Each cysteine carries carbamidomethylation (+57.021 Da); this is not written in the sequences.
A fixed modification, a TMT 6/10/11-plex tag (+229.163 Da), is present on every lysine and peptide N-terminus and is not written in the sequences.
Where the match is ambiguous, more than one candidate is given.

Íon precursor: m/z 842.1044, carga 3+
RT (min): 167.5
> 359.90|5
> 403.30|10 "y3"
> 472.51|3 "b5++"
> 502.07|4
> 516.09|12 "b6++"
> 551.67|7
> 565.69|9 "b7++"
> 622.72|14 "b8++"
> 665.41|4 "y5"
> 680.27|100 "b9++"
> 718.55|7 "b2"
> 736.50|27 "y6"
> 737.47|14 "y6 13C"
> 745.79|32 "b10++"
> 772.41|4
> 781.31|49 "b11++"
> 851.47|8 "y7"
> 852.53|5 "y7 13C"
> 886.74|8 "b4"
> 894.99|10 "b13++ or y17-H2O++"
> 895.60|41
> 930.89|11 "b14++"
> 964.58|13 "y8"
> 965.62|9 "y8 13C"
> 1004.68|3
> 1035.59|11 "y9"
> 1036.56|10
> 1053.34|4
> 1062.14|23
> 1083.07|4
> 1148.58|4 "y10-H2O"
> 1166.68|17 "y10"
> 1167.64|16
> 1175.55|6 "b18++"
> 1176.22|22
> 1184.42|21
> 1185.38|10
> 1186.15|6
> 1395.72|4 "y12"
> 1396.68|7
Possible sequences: {"MKPAGSVNDMALDAFDLDR": "almost certain, 99%"}
Formula: C103[13C]8H180N26[15N]2O34S2 | Backbone bonds with an ion: 14 of 18 | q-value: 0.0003 | Source protein: Ena/VASP-like protein (EVL, Q9UI08) | Taxon: Homo sapiens

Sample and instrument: The specimen is from Homo sapiens. Conditions of this sample: run type: fraction series; strain: Jurkat; material: cells; health: T-cell acute lymphoblastic leukemia cell line; time: 4 hours; tmt channels: vehicle (DMSO) x3, ALV1 1 µM, ALV2 1 µM; fraction: 13. Proteolysis was carried out with trypsin. MS instrument: Orbitrap Fusion Lumos | fragmentation: CID. The fragment scans are low resolution (about ±0.5 m/z).